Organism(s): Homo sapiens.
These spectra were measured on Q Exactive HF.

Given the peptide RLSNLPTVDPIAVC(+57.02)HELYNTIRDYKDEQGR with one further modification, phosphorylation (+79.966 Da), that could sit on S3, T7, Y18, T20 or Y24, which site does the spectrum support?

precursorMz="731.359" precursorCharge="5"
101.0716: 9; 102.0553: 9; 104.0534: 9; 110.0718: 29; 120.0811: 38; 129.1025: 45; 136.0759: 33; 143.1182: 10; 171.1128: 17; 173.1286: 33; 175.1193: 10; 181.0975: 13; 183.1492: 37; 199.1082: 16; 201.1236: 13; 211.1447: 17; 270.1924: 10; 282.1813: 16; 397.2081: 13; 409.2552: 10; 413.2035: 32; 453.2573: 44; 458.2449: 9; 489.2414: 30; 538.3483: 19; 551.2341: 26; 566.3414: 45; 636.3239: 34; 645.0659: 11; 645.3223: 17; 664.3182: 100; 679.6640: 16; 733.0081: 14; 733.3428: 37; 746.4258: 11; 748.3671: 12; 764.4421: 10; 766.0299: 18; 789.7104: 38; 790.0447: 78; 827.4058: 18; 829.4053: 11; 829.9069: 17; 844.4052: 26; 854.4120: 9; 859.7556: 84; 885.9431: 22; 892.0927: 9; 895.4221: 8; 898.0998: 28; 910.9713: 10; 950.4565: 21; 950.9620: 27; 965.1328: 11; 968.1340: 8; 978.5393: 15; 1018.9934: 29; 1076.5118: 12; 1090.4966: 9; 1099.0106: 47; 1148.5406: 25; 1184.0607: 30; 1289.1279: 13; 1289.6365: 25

The fragment evidence, b4 at 551.2341 and b5 at 664.3182, agrees with S3 but not with T7. Putting the modification on S3 matches b5 at 664.3182, y21 3+ at 859.7556 and y17 2+ at 1099.0106; putting it on Y18 does not. The signal assigned to b5 at 664.3182, y21 3+ at 859.7556 and y17 2+ at 1099.0106 is compatible with S3 and not with T20. S3 bears the modification, and the peptide is RLS(+79.97)NLPTVDPIAVC(+57.02)HELYNTIRDYKDEQGR.

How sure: 99%
Identified fragments:
101.0716,imm(Q)
102.0553,imm(E)
110.0718,imm(H)
136.0759,imm(Y)
143.1182,int. AV-CO
171.1128,int. AV
173.1286,int. TV-CO
175.1193,y1
181.0975,int. PT-H2O
183.1492,int. LP-CO
199.1082,int. PT
201.1236,int. TV
211.1447,int. LP
270.1924,b2
282.1813,int. PIA
397.2081,int. DPIA
413.2035,int. PTVD
453.2573,b4-H3PO4
489.2414,y4
551.2341,b4
566.3414,b5-H3PO4
636.3239,a5
664.3182,b5
679.6640,y16 3+
733.0081,y17 3+
733.3428,y17 3+ isotope
764.4421,b7-H3PO4
766.0299,y18 3+
789.7104,y19 3+
790.0447,y19 3+ isotope
827.4058,y20 3+
829.4053,y13 2+
829.9069,y13 2+ isotope
844.4052,b7-H2O
859.7556,y21 3+
885.9431,y14 2+
895.4221,y7
898.0998,y22 3+
950.4565,y15 2+
950.9620,y15 2+ isotope
978.5393,b9-H3PO4
1018.9934,y16 2+
1076.5118,b9
1090.4966,y17-NH3 2+
1099.0106,y17 2+
1148.5406,y18 2+
1184.0607,y19 2+
1289.1279,y21 2+
1289.6365,y21 2+ isotope